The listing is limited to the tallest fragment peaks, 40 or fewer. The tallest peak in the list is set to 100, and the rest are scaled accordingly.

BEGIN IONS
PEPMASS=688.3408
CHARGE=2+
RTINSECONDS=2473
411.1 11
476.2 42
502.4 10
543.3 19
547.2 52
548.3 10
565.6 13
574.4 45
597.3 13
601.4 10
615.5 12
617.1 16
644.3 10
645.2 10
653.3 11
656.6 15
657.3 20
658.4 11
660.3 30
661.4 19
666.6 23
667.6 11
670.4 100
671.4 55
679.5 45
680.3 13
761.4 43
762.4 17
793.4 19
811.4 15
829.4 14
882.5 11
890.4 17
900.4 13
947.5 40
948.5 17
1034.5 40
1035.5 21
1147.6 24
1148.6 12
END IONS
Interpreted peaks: 547.2: y5, 574.4: y11++, 679.5: precursor-H2O++, 761.4: y7, 476.2: y4, 1034.5: y10, 947.5: y9, 660.3: y6, 1147.6: y11, 1035.5: y10 isotope, 890.4: y8, 762.4: y7 isotope, 948.5: y9 isotope, 811.4: b8-H2O, 829.4: b8, 597.3: b6-H2O, 900.4: b9, 1148.6: y11 isotope, 882.5: b9-H2O, 411.1: b4-H2O, 548.3: y5 isotope
Peptide call: EVLSGETLADADR
Est. probability: 99%
Modifications: none
Elemental formula: C56H94N16O24
Theoretical neutral mass: 1374.6627 Da
Intensity explained: 57%
Bond coverage: 8 of 12
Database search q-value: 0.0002
Protein's organism: Haloferax volcanii
Precursor neutral mass: 1374.667 Da
Stretches of unproven order: E1-V2, D10-R13

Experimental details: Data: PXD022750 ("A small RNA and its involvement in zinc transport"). The sample under study is from Haloferax volcanii. Cells lysed by sonication; cytosolic and membrane fractions separated by ultracentrifugation; 20 µg protein by 1D SDS-PAGE, 10 gel slices, in-gel trypsin digestion; C18 nano-LC (EASY-nLC II), 86 min gradient, LTQ Orbitrap Velos Pro, label-free. The digesting enzyme was trypsin. Tandem mass spectra were obtained on LTQ Orbitrap Velos by means of CID fragmentation. The fragment scans are low resolution (about ±0.5 m/z).